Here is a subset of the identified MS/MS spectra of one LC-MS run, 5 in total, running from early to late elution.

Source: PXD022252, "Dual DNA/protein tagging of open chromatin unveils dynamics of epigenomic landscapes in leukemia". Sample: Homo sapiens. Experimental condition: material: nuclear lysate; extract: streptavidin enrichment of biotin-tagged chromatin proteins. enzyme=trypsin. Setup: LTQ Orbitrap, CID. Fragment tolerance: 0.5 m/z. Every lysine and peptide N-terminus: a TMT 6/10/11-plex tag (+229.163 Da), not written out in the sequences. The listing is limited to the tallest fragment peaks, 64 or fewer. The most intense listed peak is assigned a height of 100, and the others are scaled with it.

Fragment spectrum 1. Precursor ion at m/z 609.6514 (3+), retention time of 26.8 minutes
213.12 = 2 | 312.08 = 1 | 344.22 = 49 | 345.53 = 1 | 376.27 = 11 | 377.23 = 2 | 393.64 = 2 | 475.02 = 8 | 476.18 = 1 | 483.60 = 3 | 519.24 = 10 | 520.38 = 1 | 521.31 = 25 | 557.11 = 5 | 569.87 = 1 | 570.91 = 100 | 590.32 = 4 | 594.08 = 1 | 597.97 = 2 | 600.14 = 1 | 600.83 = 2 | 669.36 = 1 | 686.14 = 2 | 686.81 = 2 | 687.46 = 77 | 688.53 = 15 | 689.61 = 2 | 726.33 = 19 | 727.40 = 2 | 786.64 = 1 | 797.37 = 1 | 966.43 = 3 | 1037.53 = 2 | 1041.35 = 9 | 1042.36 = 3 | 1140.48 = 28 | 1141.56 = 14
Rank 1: DPEPEDEVPDVK
Confidence: 0.99
Marked peaks:
  344.22 y4++
  376.27 y1
  377.23 y1 isotope
  393.64 y5++
  521.31 b7++
  570.91 b8++
  590.32 y3
  687.46 y4
  688.53 y4 isotope
  726.33 b11++
  1041.35 b7
  1042.36 b7 isotope
  1140.48 b8
  1141.56 b8 isotope

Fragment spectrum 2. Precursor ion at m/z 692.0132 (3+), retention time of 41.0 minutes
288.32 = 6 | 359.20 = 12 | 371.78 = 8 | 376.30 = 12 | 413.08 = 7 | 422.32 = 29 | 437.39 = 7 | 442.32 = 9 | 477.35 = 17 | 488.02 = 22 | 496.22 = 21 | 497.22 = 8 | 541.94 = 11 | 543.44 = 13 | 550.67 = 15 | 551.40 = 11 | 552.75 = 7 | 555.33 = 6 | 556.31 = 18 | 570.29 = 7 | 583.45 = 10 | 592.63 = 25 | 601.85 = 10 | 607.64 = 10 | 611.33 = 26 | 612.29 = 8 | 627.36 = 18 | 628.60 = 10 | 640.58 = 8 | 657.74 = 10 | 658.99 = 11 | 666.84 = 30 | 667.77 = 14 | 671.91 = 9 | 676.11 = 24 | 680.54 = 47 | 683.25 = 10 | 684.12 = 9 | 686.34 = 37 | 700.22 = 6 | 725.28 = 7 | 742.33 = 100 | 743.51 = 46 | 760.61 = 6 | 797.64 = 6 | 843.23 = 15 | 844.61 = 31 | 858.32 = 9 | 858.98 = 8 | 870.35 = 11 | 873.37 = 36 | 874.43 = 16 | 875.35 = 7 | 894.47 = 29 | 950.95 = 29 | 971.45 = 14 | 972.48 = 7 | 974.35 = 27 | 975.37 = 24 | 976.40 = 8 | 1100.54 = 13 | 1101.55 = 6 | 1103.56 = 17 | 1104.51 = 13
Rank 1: VLNADTQETMMDHALR
Confidence: 0.99
Marked peaks:
  288.32 y2
  359.20 y3
  371.78 y6++ or b5++
  437.39 y7++
  442.32 b2
  488.02 y8++
  496.22 y4
  497.22 y4 isotope
  541.94 b8-H2O++
  550.67 b8++
  552.75 y9++
  556.31 b3
  611.33 y5
  612.29 y5 isotope
  627.36 b4
  657.74 b10-H2O++ or y11-H2O++
  666.84 y11++ or b10++
  686.34 p-H2O+++
  742.33 y6 or b5
  858.32 b13++
  873.37 y7
  874.43 y7 isotope
  950.95 b15++
  971.45 b7
  972.48 b7 isotope
  974.35 y8
  1100.54 b8
  1101.55 b8 isotope
  1103.56 y9
  1104.51 y9 isotope

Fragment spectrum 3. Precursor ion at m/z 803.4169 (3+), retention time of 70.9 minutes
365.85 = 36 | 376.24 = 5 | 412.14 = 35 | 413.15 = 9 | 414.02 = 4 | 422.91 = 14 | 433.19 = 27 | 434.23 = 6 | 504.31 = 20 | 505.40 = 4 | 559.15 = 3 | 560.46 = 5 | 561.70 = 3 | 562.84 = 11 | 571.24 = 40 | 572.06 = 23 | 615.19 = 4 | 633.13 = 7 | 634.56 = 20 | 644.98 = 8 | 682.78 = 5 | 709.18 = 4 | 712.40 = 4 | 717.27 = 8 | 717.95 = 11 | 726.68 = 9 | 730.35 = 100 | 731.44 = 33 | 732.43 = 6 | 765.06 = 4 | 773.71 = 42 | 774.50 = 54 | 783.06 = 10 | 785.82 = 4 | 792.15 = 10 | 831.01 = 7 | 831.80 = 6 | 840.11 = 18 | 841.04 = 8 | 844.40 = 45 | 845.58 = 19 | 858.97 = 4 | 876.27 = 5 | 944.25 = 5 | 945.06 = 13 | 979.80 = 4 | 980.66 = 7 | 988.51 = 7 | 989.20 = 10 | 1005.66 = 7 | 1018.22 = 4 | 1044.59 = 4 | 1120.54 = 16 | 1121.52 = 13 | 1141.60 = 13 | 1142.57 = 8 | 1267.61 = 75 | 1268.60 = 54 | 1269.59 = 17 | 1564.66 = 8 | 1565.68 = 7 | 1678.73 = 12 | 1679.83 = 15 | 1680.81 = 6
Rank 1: LQFEEEDFPSLNPEAGK
Confidence: 0.99
Marked peaks:
  365.85 y5++
  376.24 y1
  422.91 y6++
  433.19 y2
  434.23 y2 isotope
  504.31 y3
  505.40 y3 isotope
  571.24 y9++
  634.56 b8++
  644.98 y10++
  682.78 b9++
  712.40 y5-H2O
  717.27 b10-H2O++
  726.68 b10++
  730.35 y5
  731.44 y5 isotope
  773.71 b11-H2O++
  783.06 b11++
  831.01 b12-H2O++
  840.11 b12++
  844.40 y6
  845.58 y6 isotope
  876.27 b5
  1044.59 y8
  1120.54 b7
  1121.52 b7 isotope
  1141.60 y9
  1142.57 y9 isotope
  1267.61 b8
  1268.60 b8 isotope
  1564.66 b11
  1565.68 b11 isotope
  1678.73 b12

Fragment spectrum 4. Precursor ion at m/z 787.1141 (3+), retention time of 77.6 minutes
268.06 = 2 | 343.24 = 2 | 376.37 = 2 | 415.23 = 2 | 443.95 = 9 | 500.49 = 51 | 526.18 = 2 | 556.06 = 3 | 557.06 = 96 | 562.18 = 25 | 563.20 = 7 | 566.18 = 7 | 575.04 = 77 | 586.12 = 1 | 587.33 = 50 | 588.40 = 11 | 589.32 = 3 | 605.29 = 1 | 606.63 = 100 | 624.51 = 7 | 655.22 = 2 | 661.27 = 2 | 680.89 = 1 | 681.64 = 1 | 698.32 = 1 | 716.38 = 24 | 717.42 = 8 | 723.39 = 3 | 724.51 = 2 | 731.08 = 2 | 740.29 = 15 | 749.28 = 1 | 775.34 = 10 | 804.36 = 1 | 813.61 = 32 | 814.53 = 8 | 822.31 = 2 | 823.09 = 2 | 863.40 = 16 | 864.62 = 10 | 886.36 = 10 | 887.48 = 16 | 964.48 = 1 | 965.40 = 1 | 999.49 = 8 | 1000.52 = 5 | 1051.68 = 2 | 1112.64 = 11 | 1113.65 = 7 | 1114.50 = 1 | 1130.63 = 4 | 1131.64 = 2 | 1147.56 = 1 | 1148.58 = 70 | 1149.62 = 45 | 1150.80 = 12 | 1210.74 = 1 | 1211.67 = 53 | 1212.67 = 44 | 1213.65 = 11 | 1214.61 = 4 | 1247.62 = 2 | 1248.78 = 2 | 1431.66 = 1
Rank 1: LPPGEYILVPSTFEPNK
Confidence: 0.99
Marked peaks:
  343.24 b1
  443.95 b6++
  500.49 b7++
  557.06 b8++
  575.04 y8++
  587.33 y3
  588.40 y3 isotope
  606.63 b9++
  624.51 y9++
  716.38 y4
  717.42 y4 isotope
  723.39 b5
  724.51 b5 isotope
  740.29 b12-H2O++ or b12-NH3++
  813.61 b13-H2O++
  863.40 y5
  886.36 b6
  887.48 b14++
  999.49 b7
  1000.52 b7 isotope
  1112.64 b8
  1113.65 b8 isotope
  1130.63 y8-H2O
  1131.64 y8-H2O isotope
  1148.58 y8
  1149.62 y8 isotope
  1211.67 b9
  1212.67 b9 isotope
  1247.62 y9

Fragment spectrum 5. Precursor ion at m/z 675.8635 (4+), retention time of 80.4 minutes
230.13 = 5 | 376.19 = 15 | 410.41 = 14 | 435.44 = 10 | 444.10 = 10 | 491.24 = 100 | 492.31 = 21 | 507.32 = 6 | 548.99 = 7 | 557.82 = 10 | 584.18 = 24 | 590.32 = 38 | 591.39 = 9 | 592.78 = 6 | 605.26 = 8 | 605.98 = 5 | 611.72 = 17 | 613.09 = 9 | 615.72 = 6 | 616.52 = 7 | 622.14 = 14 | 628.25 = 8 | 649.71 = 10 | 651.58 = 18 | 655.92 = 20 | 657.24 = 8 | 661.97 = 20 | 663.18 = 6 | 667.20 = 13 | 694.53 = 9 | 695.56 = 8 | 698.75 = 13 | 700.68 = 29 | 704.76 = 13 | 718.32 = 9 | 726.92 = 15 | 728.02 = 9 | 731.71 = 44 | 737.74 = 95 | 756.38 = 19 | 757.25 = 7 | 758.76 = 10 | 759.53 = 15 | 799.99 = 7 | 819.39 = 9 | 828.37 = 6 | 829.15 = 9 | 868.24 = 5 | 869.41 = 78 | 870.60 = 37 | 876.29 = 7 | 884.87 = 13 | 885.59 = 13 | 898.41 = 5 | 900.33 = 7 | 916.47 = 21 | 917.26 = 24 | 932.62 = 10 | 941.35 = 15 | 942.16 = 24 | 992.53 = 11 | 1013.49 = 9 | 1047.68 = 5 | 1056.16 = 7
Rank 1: YSEFLPSMQSAQGLITQVDK
Confidence: 0.99
Marked peaks:
  376.19 y1
  410.41 y5++
  491.24 y2
  492.31 y2 isotope
  590.32 y3
  591.39 y3 isotope
  592.78 b8++
  615.72 y9++
  651.58 y10++
  718.32 y4
  726.92 b11-H2O++
  756.38 b4
  757.25 b4 isotope
  758.76 y12++
  799.99 b12++
  819.39 y5
  828.37 b13++
  869.41 b5
  870.60 b5 isotope
  884.87 b14++
  916.47 y15++
  932.62 y6 or b15-H2O++
  941.35 b15++
  1056.16 b17++